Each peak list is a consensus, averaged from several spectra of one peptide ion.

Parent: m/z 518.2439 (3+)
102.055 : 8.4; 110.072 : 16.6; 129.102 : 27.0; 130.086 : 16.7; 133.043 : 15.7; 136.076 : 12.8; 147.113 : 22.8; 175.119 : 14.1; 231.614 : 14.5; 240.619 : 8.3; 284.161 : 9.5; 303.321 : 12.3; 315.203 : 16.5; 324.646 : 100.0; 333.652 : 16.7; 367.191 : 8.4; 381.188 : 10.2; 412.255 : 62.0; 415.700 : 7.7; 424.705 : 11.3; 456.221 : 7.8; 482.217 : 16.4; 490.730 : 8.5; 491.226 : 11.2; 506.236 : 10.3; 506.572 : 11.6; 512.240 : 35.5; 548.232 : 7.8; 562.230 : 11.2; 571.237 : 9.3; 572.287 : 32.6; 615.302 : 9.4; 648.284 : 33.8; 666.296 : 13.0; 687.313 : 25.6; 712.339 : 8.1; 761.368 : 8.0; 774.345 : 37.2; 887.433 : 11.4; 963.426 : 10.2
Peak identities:
b6-H2O++: 324.646
y4: 412.255
y7: 774.345
prec-H2O+++: 512.240
b6-H2O: 648.284
y5: 572.287
y1-H2O: 129.102
y6: 687.313
y1: 147.113
b6++: 333.652
y1-NH3: 130.086
immonium H: 110.072
y3: 315.203
b9-H2O++: 482.217
immonium C(cam): 133.043
b4-H2O++: 231.614
b6: 666.296
y8: 887.433
b8-H2O++: 424.705
b10-H2O++: 562.230
b9++: 491.226
b9-H2O: 963.426
b7-H2O++: 381.188
y11++: 615.302
b10++: 571.237
a1: 102.055
b4++: 240.619
y13++: 712.339
b7-H2O: 761.368
y12+++: 456.221
Top hit: EGHRADLSDC[Carbamidomethyl]PPAK (confidence 0.99)
Modified residues: carbamidomethylation on C10; Monoisotopic mass: 1551.7100 Da; Order not fixed by the main ion series: A5-D6, P12-A13

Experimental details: The biological source of the sample is Escherichia coli. Fragmented using HCD.